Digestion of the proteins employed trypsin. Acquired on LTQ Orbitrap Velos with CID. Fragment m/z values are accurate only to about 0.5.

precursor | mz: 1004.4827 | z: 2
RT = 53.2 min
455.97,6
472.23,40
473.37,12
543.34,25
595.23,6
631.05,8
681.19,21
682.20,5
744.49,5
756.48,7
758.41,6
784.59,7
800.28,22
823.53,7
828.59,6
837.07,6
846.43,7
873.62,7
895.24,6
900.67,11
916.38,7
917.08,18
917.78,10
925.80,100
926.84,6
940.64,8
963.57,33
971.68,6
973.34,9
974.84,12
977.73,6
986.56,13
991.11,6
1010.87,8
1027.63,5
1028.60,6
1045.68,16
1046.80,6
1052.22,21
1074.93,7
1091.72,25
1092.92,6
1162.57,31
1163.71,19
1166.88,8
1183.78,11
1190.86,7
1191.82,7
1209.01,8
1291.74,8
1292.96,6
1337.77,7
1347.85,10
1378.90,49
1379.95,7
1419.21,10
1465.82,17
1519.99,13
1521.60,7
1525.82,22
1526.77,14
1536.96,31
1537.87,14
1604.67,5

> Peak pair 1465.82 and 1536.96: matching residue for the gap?
Observed difference: 71.14. Matching residue: alanine (A). Residue mass: 71.04.

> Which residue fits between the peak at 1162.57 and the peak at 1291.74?
A difference of 129.17 is observed; it matches glutamate (E), residue mass 129.04.

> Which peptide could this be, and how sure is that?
{"ASPNLFSEAQYQEAPVEK": "high, 99%"}

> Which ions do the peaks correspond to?
472.23 → y(4)
473.37 → y(4) iso1
543.34 → y(5)
681.19 → y(12)-H2O++
800.28 → y(7)
828.59 → b(8)-H2O
846.43 → b(8)
900.67 → b(9)-NH3
925.80 → y(16)++
963.57 → y(8)
1027.63 → b(10)-H2O
1028.60 → b(10)-NH3
1045.68 → b(10)
1046.80 → b(10) iso1
1091.72 → y(9)
1162.57 → y(10)
1163.71 → y(10) iso1
1291.74 → y(11)
1378.90 → y(12)
1379.95 → y(12) iso1
1465.82 → b(13)
1525.82 → y(13)
1526.77 → y(13) iso1
1536.96 → b(14)
1537.87 → b(14) iso1

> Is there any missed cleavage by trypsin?
There are none.